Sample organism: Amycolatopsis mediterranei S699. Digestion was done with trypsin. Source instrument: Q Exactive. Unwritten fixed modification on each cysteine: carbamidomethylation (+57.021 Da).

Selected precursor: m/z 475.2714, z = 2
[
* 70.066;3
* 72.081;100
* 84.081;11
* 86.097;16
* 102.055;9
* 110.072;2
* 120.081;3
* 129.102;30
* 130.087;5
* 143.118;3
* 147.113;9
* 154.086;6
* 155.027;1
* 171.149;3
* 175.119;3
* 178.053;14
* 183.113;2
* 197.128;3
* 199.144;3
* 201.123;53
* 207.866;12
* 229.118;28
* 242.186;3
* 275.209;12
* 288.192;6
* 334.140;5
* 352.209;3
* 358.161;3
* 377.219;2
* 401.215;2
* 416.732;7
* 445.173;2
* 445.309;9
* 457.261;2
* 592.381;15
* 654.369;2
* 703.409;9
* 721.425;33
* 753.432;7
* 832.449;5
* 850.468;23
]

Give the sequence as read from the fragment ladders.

Precursor m/z 475.2714, charge 2+, neutral mass 948.528 Da.

y series, C-terminal end first, starting from the mass of water plus a proton (19.018):
y1 147.113: +128.095 = K
y2 275.209: +128.096 = K
y4 445.309: +170.100 = a gap that fits A + V, or G + L/I (order open)
y5 592.381: +147.072 = F
y6 721.425: +129.044 = E
y7 850.468: +129.043 = E
Gap from the last y ion to MH+: 99.07 = V

b ladder from the N-terminus, baseline proton = 1.007:
b2 229.118: +228.111 = a gap that fits D + L/I, or E + V, or M + P (order open)
b3 358.161: +129.043 = E

Sequence with mass gaps: VEEF<170.100>KK.

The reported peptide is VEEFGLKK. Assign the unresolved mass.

- GL: calculated 170.106, observed 170.100
Whole peptide: calculated 948.528 Da, measured 948.528.

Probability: 99%
Explained peaks:
| m/z | ion |
|---|---|
| 72.081 | imm V |
| 84.081 | imm K-NH3 |
| 86.097 | imm L/I |
| 102.055 | imm E |
| 120.081 | imm F |
| 129.102 | y1-H2O |
| 130.087 | y1-NH3 |
| 147.113 | y1 |
| 201.123 | a2 |
| 229.118 | b2 |
| 242.186 | internal-LK |
| 275.209 | y2 |
| 334.140 | internal-EFG |
| 352.209 | y6-H2O^2+ |
| 358.161 | b3 |
| 416.732 | y7-H2O^2+ |
| 445.309 | y4 |
| 592.381 | y5 |
| 703.409 | y6-H2O |
| 721.425 | y6 |
| 832.449 | y7-H2O |
| 850.468 | y7 |